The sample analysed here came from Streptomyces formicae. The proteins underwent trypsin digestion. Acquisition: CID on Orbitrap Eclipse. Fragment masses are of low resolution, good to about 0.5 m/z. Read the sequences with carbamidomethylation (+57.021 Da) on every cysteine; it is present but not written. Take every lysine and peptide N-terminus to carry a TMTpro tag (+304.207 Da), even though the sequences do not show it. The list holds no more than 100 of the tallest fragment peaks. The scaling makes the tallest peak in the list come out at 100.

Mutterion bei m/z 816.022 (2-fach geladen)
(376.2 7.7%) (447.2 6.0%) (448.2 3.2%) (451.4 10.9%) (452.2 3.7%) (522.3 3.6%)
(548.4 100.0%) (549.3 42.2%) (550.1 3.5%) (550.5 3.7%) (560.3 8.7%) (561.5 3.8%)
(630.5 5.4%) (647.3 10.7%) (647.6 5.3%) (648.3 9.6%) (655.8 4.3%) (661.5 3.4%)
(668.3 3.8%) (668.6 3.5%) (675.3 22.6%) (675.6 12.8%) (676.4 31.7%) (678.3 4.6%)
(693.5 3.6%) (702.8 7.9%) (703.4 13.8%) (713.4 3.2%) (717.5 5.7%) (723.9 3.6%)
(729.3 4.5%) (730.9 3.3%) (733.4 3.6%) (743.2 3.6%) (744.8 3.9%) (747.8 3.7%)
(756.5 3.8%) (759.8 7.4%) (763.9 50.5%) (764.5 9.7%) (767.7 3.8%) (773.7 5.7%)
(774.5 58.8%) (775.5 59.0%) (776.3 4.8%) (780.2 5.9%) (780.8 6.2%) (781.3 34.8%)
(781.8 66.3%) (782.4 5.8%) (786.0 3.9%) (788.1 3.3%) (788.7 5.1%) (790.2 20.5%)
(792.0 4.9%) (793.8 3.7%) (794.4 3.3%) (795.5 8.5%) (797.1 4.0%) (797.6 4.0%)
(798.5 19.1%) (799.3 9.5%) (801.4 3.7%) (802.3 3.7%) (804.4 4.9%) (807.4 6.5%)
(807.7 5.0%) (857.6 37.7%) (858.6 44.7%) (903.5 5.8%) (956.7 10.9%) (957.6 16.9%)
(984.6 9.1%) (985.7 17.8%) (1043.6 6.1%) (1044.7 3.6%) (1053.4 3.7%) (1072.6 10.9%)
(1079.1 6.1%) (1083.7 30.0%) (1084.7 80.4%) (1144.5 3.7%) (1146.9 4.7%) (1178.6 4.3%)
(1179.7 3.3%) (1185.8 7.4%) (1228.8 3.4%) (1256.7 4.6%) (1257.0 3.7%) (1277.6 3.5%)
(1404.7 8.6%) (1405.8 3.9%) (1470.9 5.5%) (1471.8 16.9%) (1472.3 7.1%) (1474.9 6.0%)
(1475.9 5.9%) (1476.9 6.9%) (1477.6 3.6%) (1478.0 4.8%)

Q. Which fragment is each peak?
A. 451.4 [y1], 548.4 [y2], 857.6 [y5], 956.7 [y6], 376.2 [b1], 447.2 [b2], 560.3 [b3], 675.3 [b4], 774.5 [b5], 984.6 [b7], 1083.7 [b8], 756.5 [b5-H2O], 647.3 [y3 or a4], 549.3 [y2 13C], 561.5 [b3 13C]

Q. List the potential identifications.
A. AALDVPIVPK [confident]

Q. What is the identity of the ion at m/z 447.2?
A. The m/z 447.2 peak is b2, meaning the first 2 residues (AA), charge 1+.

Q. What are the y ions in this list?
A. y1, y2, y5 and y6.

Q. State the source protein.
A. Oligopeptide ABC transporter, periplasmic oligopeptide-binding protein OppA (KY5_5861c, A0A291QGP2), residues 191 to 200.